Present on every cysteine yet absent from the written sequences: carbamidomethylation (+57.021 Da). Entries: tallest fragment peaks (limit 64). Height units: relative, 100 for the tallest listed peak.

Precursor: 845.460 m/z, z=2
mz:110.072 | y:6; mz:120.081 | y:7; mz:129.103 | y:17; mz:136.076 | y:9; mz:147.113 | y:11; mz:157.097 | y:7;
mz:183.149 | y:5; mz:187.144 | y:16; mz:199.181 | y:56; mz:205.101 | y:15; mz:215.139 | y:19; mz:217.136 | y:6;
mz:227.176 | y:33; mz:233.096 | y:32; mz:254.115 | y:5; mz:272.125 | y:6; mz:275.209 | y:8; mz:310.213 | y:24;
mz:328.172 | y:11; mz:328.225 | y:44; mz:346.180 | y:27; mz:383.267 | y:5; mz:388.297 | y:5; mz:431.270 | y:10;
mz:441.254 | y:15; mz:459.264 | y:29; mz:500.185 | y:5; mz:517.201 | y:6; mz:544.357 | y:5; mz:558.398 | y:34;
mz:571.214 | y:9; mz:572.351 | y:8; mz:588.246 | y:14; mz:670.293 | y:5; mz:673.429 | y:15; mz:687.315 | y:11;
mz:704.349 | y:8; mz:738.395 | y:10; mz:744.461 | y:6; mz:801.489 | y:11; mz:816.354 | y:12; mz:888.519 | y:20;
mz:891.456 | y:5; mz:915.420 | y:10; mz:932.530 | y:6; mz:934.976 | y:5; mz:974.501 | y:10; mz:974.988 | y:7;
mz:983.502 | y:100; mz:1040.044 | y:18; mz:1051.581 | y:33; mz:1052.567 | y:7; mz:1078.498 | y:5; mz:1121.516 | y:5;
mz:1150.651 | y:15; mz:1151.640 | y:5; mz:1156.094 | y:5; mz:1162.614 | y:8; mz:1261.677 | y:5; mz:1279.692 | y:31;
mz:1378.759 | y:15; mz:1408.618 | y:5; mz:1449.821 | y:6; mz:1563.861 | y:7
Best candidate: TILAETEGMLKDLQK
Confidence: 0.90
Molecular formula: C73H128N18O25S; Explained intensity: 17%; Backbone bonds with an ion: 6 of 14; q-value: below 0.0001; Protein: Ribosome-binding protein 1 (Rrbp1, Q99PL5); Residues: 1332-1346; Organism: Mus musculus; Observed mass: 1688.905 Da; Residues whose order the peaks leave open: T1-I2, A4-E5, T6-E7, G8-M9, L10-Q14
Fragment ions:
mz:110.072 | y:6 | ion:none; mz:120.081 | y:7 | ion:none; mz:129.103 | y:17 | ion:y1-H2O; mz:136.076 | y:9 | ion:none; mz:147.113 | y:11 | ion:y1; mz:157.097 | y:7 | ion:none;
mz:183.149 | y:5 | ion:none; mz:187.144 | y:16 | ion:a2; mz:199.181 | y:56 | ion:none; mz:205.101 | y:15 | ion:none; mz:215.139 | y:19 | ion:b2; mz:217.136 | y:6 | ion:none;
mz:227.176 | y:33 | ion:none; mz:233.096 | y:32 | ion:none; mz:254.115 | y:5 | ion:none; mz:272.125 | y:6 | ion:none; mz:275.209 | y:8 | ion:none; mz:310.213 | y:24 | ion:b3-H2O;
mz:328.172 | y:11 | ion:none; mz:328.225 | y:44 | ion:b3; mz:346.180 | y:27 | ion:none; mz:383.267 | y:5 | ion:none; mz:388.297 | y:5 | ion:none; mz:431.270 | y:10 | ion:none;
mz:441.254 | y:15 | ion:none; mz:459.264 | y:29 | ion:none; mz:500.185 | y:5 | ion:none; mz:517.201 | y:6 | ion:none; mz:544.357 | y:5 | ion:none; mz:558.398 | y:34 | ion:none;
mz:571.214 | y:9 | ion:none; mz:572.351 | y:8 | ion:none; mz:588.246 | y:14 | ion:none; mz:670.293 | y:5 | ion:none; mz:673.429 | y:15 | ion:none; mz:687.315 | y:11 | ion:none;
mz:704.349 | y:8 | ion:none; mz:738.395 | y:10 | ion:y13^2+; mz:744.461 | y:6 | ion:y6; mz:801.489 | y:11 | ion:none; mz:816.354 | y:12 | ion:none; mz:888.519 | y:20 | ion:none;
mz:891.456 | y:5 | ion:none; mz:915.420 | y:10 | ion:none; mz:932.530 | y:6 | ion:y8; mz:934.976 | y:5 | ion:none; mz:974.501 | y:10 | ion:none; mz:974.988 | y:7 | ion:none;
mz:983.502 | y:100 | ion:none; mz:1040.044 | y:18 | ion:none; mz:1051.581 | y:33 | ion:none; mz:1052.567 | y:7 | ion:none; mz:1078.498 | y:5 | ion:none; mz:1121.516 | y:5 | ion:none;
mz:1150.651 | y:15 | ion:none; mz:1151.640 | y:5 | ion:none; mz:1156.094 | y:5 | ion:none; mz:1162.614 | y:8 | ion:y10; mz:1261.677 | y:5 | ion:none; mz:1279.692 | y:31 | ion:none;
mz:1378.759 | y:15 | ion:none; mz:1408.618 | y:5 | ion:none; mz:1449.821 | y:6 | ion:none; mz:1563.861 | y:7 | ion:none

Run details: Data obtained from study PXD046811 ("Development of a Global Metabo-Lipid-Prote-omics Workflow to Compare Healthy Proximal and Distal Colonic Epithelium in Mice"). The sample material stems from Mus musculus. MTBE/MeOH/NH4Cl extraction; protein pellet lysed in urea, reduced, alkylated, trypsin digested, C18 desalted; nanoLC Q Exactive HF-X, DDA, positive mode. Sample details: genotype: wild type; health: healthy. Digested with trypsin. Acquisition details: instrument Q Exactive HF-X, fragmentation HCD.